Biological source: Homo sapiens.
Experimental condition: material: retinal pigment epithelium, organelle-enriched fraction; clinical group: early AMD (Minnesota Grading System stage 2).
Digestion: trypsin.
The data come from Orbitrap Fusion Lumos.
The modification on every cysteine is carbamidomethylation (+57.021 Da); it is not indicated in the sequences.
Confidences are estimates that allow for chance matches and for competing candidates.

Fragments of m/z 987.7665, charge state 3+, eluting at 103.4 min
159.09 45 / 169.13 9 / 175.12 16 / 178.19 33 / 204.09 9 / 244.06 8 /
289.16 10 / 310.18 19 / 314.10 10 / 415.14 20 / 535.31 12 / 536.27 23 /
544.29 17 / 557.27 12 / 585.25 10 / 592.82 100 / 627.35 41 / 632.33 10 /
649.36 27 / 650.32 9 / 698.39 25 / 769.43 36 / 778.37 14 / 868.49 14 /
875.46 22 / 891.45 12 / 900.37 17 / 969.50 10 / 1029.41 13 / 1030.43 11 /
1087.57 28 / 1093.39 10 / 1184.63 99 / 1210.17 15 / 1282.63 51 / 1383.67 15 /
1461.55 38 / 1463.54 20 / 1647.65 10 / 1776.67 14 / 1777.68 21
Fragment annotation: no ion series assigned
Best hit: not identified
Precursor neutral mass: 2960.278 Da
A peptide near this m/z would explain some peaks: KPEDWDEEMDGEWEPPVIQNPEYK (3+, m/z 987.43): y2 310.18, y4 536.27, y5 650.32, y6 778.37, y7 891.45, y10 1184.63, b12 1461.55, b14 1776.67